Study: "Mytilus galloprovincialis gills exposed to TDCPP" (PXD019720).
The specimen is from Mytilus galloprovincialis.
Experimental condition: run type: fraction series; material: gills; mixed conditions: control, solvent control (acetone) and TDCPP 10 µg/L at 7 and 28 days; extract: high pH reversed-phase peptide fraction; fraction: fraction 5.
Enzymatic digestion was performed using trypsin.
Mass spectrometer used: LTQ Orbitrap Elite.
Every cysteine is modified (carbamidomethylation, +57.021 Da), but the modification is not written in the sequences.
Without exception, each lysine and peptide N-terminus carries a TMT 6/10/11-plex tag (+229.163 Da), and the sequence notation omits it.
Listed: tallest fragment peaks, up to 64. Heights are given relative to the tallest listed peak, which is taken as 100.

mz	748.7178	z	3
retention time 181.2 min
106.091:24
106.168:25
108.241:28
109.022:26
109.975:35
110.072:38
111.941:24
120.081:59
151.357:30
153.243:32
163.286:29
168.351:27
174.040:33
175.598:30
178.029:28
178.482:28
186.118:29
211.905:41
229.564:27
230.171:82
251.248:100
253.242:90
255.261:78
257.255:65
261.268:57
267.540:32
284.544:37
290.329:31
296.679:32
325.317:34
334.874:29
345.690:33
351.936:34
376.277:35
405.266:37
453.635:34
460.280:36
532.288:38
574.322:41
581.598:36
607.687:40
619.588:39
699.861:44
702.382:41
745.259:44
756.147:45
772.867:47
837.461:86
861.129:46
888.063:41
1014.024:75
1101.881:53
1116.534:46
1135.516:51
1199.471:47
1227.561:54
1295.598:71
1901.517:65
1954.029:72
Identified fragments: 376.277 is y1 | 837.461 is y5 | 460.280 is b2 | 574.322 is b3 | 702.382 is b4 | 120.081 is imm(F) | 230.171 is whole tag
Sequence: MVNQNTFDDIAQDFK (90%)
Elemental formula: C93[13C]8H156N22[15N]2O31S; Error: +0.8 ppm; Share of listed intensity explained: 15%; Backbone bonds with an ion: 5 of 14; Source protein: Dynein intermediate chain 1, axonemal (MGAL_10B006669, A0A8B6GJK9); Position in protein: 285-299; Neutral mass: 2243.132 Da; Stretches of unproven order: M1-V2, N5-I10, A11-F14